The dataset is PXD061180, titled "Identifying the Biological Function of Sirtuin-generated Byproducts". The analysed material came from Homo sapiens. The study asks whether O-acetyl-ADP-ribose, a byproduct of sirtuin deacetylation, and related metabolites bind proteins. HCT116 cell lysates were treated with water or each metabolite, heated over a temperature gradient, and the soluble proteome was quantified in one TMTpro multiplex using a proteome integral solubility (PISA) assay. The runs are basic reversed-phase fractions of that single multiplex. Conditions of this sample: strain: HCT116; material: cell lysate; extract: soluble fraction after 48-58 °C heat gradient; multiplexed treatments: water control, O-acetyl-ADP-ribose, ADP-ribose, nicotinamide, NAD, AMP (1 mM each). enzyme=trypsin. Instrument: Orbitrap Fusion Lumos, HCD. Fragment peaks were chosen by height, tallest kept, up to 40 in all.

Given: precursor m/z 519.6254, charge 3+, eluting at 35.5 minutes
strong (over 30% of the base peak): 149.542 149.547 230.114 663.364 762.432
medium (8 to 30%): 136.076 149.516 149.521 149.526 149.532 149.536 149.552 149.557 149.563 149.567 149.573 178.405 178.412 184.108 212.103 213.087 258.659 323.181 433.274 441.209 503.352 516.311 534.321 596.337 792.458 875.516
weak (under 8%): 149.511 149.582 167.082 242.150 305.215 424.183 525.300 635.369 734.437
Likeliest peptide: (+304.21)-QTEVLLQPNPN - 99%
Modified residues: a TMTpro tag on the N-terminus; Share of listed intensity explained: 53%; Neutral mass: 1555.854 Da; Specificity: one end was not made by the enzyme
Explained peaks: 212.103 -> y2-H2O, 213.087 -> y2-NH3, 230.114 -> y2, 242.150 -> int LQ, 305.215 -> tag ion, 424.183 -> y4-NH3, 433.274 -> b1, 441.209 -> y4, 516.311 -> b2-H2O, 534.321 -> b2, 635.369 -> a3, 663.364 -> b3, 734.437 -> a4, 762.432 -> b4, 875.516 -> b5